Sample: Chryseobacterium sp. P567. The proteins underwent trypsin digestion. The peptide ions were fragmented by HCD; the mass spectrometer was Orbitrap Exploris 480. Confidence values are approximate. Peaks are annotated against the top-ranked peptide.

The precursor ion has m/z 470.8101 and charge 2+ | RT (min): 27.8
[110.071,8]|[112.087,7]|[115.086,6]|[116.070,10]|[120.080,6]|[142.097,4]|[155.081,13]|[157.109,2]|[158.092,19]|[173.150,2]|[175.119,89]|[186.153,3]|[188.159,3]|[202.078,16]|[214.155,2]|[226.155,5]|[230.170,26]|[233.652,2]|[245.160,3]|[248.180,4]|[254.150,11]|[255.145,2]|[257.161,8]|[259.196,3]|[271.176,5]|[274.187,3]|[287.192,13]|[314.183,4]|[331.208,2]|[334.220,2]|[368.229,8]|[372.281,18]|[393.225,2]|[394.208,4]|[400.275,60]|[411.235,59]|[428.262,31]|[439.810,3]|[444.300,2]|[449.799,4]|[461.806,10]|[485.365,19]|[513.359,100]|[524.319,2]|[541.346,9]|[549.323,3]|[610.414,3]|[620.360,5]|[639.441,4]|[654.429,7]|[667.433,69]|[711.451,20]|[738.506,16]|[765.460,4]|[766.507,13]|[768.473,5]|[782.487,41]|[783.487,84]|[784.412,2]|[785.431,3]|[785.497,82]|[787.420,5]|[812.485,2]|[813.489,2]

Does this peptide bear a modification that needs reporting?
Yep: a TMT 6/10/11-plex tag on the N-terminus.

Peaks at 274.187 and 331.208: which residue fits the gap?
With a residue mass of 57.021, glycine (G) matches the gap of 57.021.

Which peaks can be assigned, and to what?
b3 513.359
y1 175.119
b5 667.433
b2 400.275
y4-NH3 411.235
y4 428.262
cleaved tag 230.170
a3 485.365
y1-NH3 158.092
a2 372.281
a6 738.506
internal PG 155.081
b1 287.192
b6 766.507
internal PGV 254.150
precursor-H2O^2+ 461.806
y5 541.346
y2-NH3 257.161
imm R-NH3 112.087
y6 654.429
y5^2+ 271.176
y3-NH3 314.183
a5 639.441
y2 274.187
b4 610.414
a1 259.196
y5-NH3 524.319
y1-H2O 157.109
y3 331.208

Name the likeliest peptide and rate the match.
(tmt)-GLIPGVR (near certain, 99%)

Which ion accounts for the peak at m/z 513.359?
m/z 513.359 is assigned as b3, that is, the first 3 residues (GLI), charge 1+.